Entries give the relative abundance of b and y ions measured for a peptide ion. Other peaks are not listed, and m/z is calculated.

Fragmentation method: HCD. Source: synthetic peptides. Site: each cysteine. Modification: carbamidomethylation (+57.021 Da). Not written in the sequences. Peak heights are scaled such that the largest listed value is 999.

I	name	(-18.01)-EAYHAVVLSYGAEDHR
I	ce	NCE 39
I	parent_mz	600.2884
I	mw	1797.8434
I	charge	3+
• 156.593 — 20 = y2^2+,
• 175.119 — 250 = y1,
• 312.178 — 999 = y2,
• 314.146 — 30 = y5^2+,
• 342.657 — 40 = y6^2+,
• 424.188 — 20 = y7^2+,
• 427.205 — 80 = y3,
• 483.199 — 440 = b4,
• 554.236 — 719 = b5,
• 556.247 — 110 = y4,
• 627.284 — 110 = y5,
• 653.304 — 809 = b6,
• 684.306 — 490 = y6,
• 752.373 — 440 = b7,
• 847.369 — 110 = y7,
• 865.457 — 70 = b8,
• 934.401 — 150 = y8,
• 952.489 — 30 = b9,
• 1047.485 — 20 = y9

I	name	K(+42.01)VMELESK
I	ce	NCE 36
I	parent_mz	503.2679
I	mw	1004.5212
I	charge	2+
• 147.113 — 200 = y1,
• 234.145 — 769 = y2,
• 270.181 — 370 = b2,
• 363.187 — 260 = y3,
• 401.222 — 100 = b3,
• 476.271 — 410 = y4,
• 530.264 — 60 = b4,
• 605.314 — 230 = y5,
• 643.348 — 10 = b5,
• 736.355 — 999 = y6,
• 835.423 — 280 = y7

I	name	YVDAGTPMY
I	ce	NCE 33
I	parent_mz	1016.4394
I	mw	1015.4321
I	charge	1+
• 182.081 — 50 = y1,
• 263.139 — 120 = b2,
• 313.122 — 320 = y2,
• 378.166 — 360 = b3,
• 410.174 — 999 = y3,
• 449.203 — 60 = b4,
• 506.225 — 50 = b5,
• 511.222 — 100 = y4,
• 607.272 — 60 = b6

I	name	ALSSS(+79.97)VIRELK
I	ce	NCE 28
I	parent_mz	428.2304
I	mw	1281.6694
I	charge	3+
• 147.113 — 310 = y1,
• 185.128 — 390 = b2,
• 260.197 — 280 = y2,
• 379.250 — 50 = y6^2+,
• 389.239 — 30 = y3,
• 462.749 — 50 = y7^2+,
• 506.265 — 40 = y8^2+,
• 545.341 — 50 = y4,
• 549.781 — 999 = y9^2+,
• 606.323 — 110 = y10^2+,
• 658.425 — 140 = y5,
• 757.493 — 200 = y6,
• 924.491 — 50 = y7

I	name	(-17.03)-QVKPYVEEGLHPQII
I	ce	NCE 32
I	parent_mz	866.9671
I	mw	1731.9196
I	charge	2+
• 245.186 — 70 = y2,
• 339.203 — 490 = b3,
• 436.255 — 140 = b4,
• 470.297 — 999 = y4,
• 599.319 — 200 = b5,
• 607.356 — 140 = y5,
• 697.869 — 160 = y12^2+,
• 698.387 — 300 = b6,
• 744.878 — 330 = b13^2+,
• 761.917 — 80 = y13^2+,
• 777.462 — 160 = y7,
• 801.420 — 160 = b14^2+,
• 906.504 — 120 = y8,
• 1035.547 — 340 = y9,
• 1126.578 — 160 = b10,
• 1134.615 — 220 = y10,
• 1263.637 — 500 = b11,
• 1297.679 — 100 = y11,
• 1394.731 — 639 = y12

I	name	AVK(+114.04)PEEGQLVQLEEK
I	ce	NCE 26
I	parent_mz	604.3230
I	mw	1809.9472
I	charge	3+
• 147.113 — 40 = y1,
• 171.113 — 210 = b2,
• 276.155 — 100 = y2,
• 323.674 — 20 = y5^2+,
• 373.208 — 90 = y6^2+,
• 384.698 — 20 = b6^2+,
• 405.198 — 80 = y3,
• 413.251 — 539 = b3,
• 429.750 — 70 = y7^2+,
• 477.238 — 120 = b8^2+,
• 493.779 — 10 = y8^2+,
• 518.282 — 200 = y4,
• 533.780 — 140 = b9^2+,
• 583.314 — 30 = b10^2+,
• 639.346 — 50 = b5,
• 646.341 — 569 = y5,
• 647.344 — 140 = b11^2+,
• 699.859 — 729 = y12^2+,
• 745.409 — 829 = y6,
• 768.389 — 110 = b6,
• 820.928 — 999 = y13^2+,
• 825.410 — 90 = b7,
• 858.493 — 529 = y7,
• 870.462 — 20 = y14^2+,
• 953.469 — 330 = b8,
• 986.552 — 40 = y8,
• 1043.573 — 80 = y9,
• 1066.553 — 130 = b9,
• 1165.621 — 30 = b10,
• 1172.616 — 50 = y10,
• 1301.658 — 20 = y11,
• 1398.711 — 20 = y12

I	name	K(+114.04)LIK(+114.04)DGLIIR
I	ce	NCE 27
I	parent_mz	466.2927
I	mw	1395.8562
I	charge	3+
• 175.119 — 130 = y1,
• 201.147 — 50 = y3^2+,
• 257.689 — 30 = y4^2+,
• 288.203 — 360 = y2,
• 356.229 — 330 = b2,
• 401.287 — 999 = y3,
• 413.743 — 110 = b5^2+,
• 442.253 — 30 = b6^2+,
• 464.782 — 410 = y7^2+,
• 469.313 — 470 = b3,
• 498.795 — 60 = b7^2+,
• 514.371 — 300 = y4,
• 521.324 — 270 = y8^2+,
• 555.338 — 20 = b8^2+,
• 571.393 — 619 = y5,
• 577.866 — 30 = y9^2+,
• 686.420 — 619 = y6,
• 711.451 — 40 = b4,
• 826.478 — 40 = b5,
• 883.500 — 40 = b6,
• 928.557 — 50 = y7,
• 996.584 — 30 = b7,
• 1041.641 — 10 = y8

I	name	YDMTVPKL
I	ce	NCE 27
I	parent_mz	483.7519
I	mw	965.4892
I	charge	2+
• 132.102 — 70 = y1,
• 260.197 — 80 = y2,
• 279.098 — 639 = b2,
• 344.707 — 70 = y6^2+,
• 357.250 — 999 = y3,
• 410.138 — 60 = b3,
• 456.318 — 220 = y4,
• 511.186 — 60 = b4,
• 557.366 — 320 = y5,
• 610.254 — 30 = b5,
• 688.406 — 659 = y6,
• 803.433 — 450 = y7

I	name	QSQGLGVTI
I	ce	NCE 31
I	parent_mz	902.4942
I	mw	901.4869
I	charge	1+
• 216.098 — 999 = b2,
• 233.150 — 999 = y2,
• 344.156 — 646 = b3,
• 401.178 — 823 = b4,
• 514.262 — 470 = b5,
• 571.283 — 823 = b6,
• 670.352 — 705 = b7,
• 687.404 — 470 = y7,
• 771.400 — 588 = b8